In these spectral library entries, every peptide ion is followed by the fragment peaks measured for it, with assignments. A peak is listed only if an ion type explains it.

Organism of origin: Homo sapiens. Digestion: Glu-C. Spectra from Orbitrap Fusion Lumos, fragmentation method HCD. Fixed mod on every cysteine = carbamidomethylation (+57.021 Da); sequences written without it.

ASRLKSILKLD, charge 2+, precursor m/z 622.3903
86.097,21 <imm L/I> | 247.129,10 <y2> | 315.177,4 <b3> | 375.224,22 <y3> | 378.741,3 <b7^2> | 426.277,4 <b8-H2O^2>
435.283,9 <b8^2> | 488.308,7 <y4> | 490.324,3 <b9-H2O^2> | 499.330,82 <b9^2> | 546.867,49 <b10-H2O^2> | 555.872,100 <b10^2>
613.384,9 <prec-H2O^2> | 613.884,14 <prec-H2O^2 13C> | 643.385,4 <b6> | 728.478,10 <a7> | 756.473,23 <b7> | 841.561,20 <a8>
851.542,2 <b8-H2O> | 869.556,72 <b8> | 997.650,14 <b9>
Confidence in the match: 99%

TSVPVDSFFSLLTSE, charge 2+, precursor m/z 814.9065
102.055,6 <imm E> | 120.081,16 <imm F> | 130.050,7 <y1-H2O> | 148.061,59 <y1> | 161.092,20 <a2> | 169.134,14 <int VP-CO>
171.077,22 <b2-H2O> | 187.144,5 <int LT-CO> | 189.087,59 <b2> | 197.129,14 <int VP> | 201.124,5 <int SL> | 215.139,10 <int LT>
217.082,20 <y2-H2O> | 235.093,100 <y2> | 270.145,50 <b3-H2O> | 284.162,6 <int SVP> | 312.156,33 <int PVD> | 318.130,9 <y3-H2O>
328.223,4 <int LLT> | 336.141,35 <y3> | 385.209,5 <b4> | 399.188,12 <int PVDS> | 415.256,8 <int SLLT> | 431.215,6 <y4-H2O>
449.226,10 <y4> | 461.276,4 <int FSLL> | 466.267,6 <b5-H2O> | 484.280,4 <b5> | 497.203,6 <int DSFF> | 631.338,4 <y6-H2O>
693.326,23 <int PVDSFF> | 796.418,7 <y7> | 962.461,7 <b9-H2O> | 1049.497,11 <b10-H2O> | 1067.499,5 <b10> | 1162.581,10 <b11-H2O>
1341.648,5 <y12>
Confidence in the match: 99%